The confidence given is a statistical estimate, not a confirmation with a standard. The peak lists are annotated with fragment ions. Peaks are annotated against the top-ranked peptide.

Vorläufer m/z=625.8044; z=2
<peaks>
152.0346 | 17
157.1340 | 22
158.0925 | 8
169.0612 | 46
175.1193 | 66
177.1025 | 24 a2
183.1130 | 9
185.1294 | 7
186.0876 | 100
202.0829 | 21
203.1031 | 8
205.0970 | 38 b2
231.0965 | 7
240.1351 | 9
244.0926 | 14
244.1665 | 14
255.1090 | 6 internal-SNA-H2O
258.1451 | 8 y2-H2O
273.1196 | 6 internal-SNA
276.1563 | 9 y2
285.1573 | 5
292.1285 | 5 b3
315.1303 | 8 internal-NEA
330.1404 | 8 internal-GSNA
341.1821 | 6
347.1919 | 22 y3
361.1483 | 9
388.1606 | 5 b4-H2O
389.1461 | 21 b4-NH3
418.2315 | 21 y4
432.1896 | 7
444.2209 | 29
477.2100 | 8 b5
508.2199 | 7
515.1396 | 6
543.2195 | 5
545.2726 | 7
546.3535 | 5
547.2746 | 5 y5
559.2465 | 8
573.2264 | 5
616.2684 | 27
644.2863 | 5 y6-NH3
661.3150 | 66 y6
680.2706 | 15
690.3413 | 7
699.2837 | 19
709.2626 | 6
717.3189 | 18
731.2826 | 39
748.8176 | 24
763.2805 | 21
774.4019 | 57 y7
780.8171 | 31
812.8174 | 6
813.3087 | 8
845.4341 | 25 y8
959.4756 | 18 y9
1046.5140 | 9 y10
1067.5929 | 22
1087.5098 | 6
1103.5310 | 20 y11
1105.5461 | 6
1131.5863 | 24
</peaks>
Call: FGSNAINEAAEK
Posterior probability: 99%
Mods: none
Elemental formula: C53H83N15O20
Precursor error: +0.3 ppm
Source protein: NADP-dependent oxidoreductase domain-containing protein (THAPSDRAFT_21939, B8BYV1)
Observed mass: 1249.594 Da
Residues the ladder does not order: E11-K12

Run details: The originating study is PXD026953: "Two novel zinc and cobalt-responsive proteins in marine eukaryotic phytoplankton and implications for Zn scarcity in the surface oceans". Conditions of this sample: organism: Thalassiosira pseudonana; strain: CCMP1335; material: whole cells; treatment: cobalt added (no zinc); time: log phase; medium: EDTA-buffered trace metal seawater medium. Proteins were digested with trypsin. The data come from Q Exactive.